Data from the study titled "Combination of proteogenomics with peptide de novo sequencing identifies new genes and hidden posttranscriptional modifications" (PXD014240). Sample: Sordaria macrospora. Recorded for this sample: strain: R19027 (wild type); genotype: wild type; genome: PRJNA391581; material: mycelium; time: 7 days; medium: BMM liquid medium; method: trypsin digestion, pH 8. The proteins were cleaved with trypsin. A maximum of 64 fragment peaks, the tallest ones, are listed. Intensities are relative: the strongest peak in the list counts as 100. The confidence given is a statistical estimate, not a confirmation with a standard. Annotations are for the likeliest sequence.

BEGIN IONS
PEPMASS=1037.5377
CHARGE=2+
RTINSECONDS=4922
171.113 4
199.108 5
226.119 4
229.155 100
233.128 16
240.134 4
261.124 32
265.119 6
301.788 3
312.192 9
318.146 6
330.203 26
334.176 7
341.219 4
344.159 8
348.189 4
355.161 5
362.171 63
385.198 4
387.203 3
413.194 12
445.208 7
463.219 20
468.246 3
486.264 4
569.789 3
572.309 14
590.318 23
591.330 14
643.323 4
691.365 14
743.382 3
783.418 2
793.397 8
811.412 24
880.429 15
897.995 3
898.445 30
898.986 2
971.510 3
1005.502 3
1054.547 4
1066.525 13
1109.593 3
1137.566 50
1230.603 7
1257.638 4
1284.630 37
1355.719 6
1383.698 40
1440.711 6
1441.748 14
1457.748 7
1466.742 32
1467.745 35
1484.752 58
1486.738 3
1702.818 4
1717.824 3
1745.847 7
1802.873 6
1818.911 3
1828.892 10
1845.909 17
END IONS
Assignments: {"229.155": "y2", "330.203": "y3", "590.318": "y5", "691.365": "y6", "413.194": "b4", "811.412": "b8", "898.445": "b9", "1066.525": "b11", "1137.566": "b12", "1284.630": "b13", "1383.698": "b14", "1484.752": "b15", "1845.909": "b18", "312.192": "y3-18", "572.309": "y5-18", "793.397": "b8-18", "880.429": "b9-18", "1466.742": "b15-18", "385.198": "a4", "783.418": "a8", "171.113": "int PT-28", "199.108": "int PT", "233.128": "int PY-28", "240.134": "int PAA", "261.124": "int PY", "265.119": "int YT", "344.159": "int TPY-18", "348.189": "int FVT", "362.171": "int TPY", "387.203": "int PAAF", "463.219": "int TPYT", "1467.745": "b15-18 isotope"}
Peptide candidates:
1) GFAHPTTVSPAAFVTPYTPL: confident
PTMs: none | Elemental formula: C99H144N22O27 | Error: +1.8 ppm | Explained intensity: 82% | Bonds covered: 10 of 19 | Protein match: Curved DNA-binding protein (SMACR_01860, A0A8S8ZYR5) | Species: Sordaria macrospora | Peptide ends: one end was not made by the enzyme